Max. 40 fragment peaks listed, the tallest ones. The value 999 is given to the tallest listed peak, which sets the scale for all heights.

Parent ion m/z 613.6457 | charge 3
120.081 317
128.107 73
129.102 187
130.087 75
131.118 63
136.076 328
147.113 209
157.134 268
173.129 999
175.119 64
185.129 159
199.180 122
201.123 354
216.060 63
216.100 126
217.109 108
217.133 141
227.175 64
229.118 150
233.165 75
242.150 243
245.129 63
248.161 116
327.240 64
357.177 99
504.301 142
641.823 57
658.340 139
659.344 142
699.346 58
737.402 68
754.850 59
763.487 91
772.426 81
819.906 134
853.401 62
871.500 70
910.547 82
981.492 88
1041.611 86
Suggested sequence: SILQDMGIKDVFDETK
Confidence: 90%
Formula: C80H131N19O28S; Error: +1.1 ppm; Share of listed intensity explained: 54%; Bonds covered: 6 of 15; Source protein: Serpin B12 (Serpinb12, Q9D7P9); Species: Mus musculus; Precursor neutral mass: 1837.915 Da
Marked peaks: a2 (173.129) | b2 (201.123) | immonium F (120.081) | int. LQ (242.150) | y1 (147.113) | y1-H2O (129.102) | y14++ (819.906) | int. IL-CO (199.180) | y2 (248.161) | int. LQD (357.177) | y8 (981.492) | y1-NH3 (130.087) | int. IL (227.175) | y7 (853.401) | y13-NH3++ (754.850) | y11++ (641.823)

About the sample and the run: The study's record names Homo sapiens and Mus musculus. Peptides were produced with trypsin as the protease. These are HCD spectra.